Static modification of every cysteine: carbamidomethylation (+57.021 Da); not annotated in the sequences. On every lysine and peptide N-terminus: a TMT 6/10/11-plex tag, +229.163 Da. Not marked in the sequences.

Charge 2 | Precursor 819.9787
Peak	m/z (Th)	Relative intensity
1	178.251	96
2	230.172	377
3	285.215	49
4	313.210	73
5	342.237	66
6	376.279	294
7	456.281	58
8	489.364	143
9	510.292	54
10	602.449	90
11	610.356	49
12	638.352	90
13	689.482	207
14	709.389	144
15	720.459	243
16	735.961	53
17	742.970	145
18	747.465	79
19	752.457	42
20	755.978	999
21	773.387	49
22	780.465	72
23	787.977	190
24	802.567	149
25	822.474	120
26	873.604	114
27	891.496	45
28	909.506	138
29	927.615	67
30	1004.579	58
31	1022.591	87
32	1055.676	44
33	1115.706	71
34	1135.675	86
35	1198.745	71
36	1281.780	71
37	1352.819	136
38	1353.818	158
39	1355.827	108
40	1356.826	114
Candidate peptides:
* M[Oxidation]M[Oxidation]NQALSLLK - 0.99
Mods: oxidation on M1 and oxidation on M2 | Theoretical neutral mass: 1637.9250 Da | Precursor mass error: +10.9 ppm | Explained intensity: 33% | Bonds covered: 7 of 9 | Protein's organism: Desulfitobacterium hafniense | Measured neutral mass: 1637.943 Da | Order taken from the database: M1-M2, N3-Q4
Ion assignments:
230.172 → tag ion
376.279 → y1
489.364 → y2
602.449 → y3
689.482 → y4
773.387 → b5-CH4SO
787.977 → parent-CH4SO++
802.567 → y5
873.604 → y6
1115.706 → y8
1198.745 → y9-CH4SO

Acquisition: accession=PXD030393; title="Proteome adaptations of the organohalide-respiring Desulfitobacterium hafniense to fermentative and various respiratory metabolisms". Sample species: Desulfitobacterium hafniense DCB-2. Conditions of this sample: strain: DCB-2; material: cells; extract: OFF-Gel peptide fraction; fraction: 12. Enzyme: trypsin. Data were collected with HCD fragmentation on Orbitrap Fusion Lumos.